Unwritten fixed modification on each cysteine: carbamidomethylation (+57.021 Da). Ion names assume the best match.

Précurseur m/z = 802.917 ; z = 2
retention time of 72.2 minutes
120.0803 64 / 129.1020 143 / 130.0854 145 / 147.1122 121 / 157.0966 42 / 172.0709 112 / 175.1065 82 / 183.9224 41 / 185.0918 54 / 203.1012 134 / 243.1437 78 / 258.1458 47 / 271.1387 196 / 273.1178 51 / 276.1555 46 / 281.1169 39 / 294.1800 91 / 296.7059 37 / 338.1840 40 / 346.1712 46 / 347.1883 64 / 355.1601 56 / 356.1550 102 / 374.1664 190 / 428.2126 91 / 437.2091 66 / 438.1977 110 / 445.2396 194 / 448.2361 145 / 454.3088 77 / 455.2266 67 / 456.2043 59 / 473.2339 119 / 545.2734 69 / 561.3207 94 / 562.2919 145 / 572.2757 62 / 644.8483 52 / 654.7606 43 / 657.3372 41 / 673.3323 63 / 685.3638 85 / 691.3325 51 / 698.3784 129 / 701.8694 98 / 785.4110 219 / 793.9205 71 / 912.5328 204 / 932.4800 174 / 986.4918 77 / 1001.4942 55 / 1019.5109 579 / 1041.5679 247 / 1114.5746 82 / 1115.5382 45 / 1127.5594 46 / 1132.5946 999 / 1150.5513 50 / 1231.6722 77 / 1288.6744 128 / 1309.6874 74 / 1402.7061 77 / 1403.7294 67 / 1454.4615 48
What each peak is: {"y1": 147.1122, "y2": 276.1555, "y3": 347.1883, "y4": 448.2361, "y5": 561.3207, "y6": 698.3784, "y7": 785.4110, "y8": 932.4800, "y9": 1019.5109, "y10": 1132.5946, "y11": 1231.6722, "y12": 1288.6744, "y12^2+": 644.8483, "y13": 1402.7061, "y13^2+": 701.8694, "b2": 203.1012, "b4": 374.1664, "b5": 473.2339, "y1-H2O": 129.1020, "y1-NH3": 130.0854, "y2-H2O": 258.1458, "y9-H2O": 1001.4942, "y10-H2O": 1114.5746, "b2-H2O": 185.0918, "b4-H2O": 356.1550, "b5-H2O": 455.2266, "b5-NH3": 456.2043, "a2": 175.1065, "a4": 346.1712, "a5": 445.2396, "precursor-H2O^2+": 793.9205, "int. GV": 157.0966, "int. NG": 172.0709, "int. NGV": 271.1387, "int. TNG": 273.1178, "immonium F": 120.0803}
Best candidate: TTNGVLSFSHLTAEK (prob. 0.99)
Chemical formula: C70H113N19O24
Share of listed intensity explained: 70%
Bonds covered: 13 of 14
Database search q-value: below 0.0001
From protein: DUF4097 domain-containing protein (BATR1942_15440, A0ABM5M1I2)
Protein's organism: Bacillus atrophaeus
Stretches of unproven order: none

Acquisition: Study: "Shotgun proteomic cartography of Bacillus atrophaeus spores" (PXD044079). Biological source: Bacillus atrophaeus ATCC 9372. Spore proteins briefly migrated on SDS-PAGE, excised as a single band, trypsin digested, and analysed by LC-MS/MS on a Q Exactive HF. Digestion protease: trypsin. Recorded on Q Exactive HF.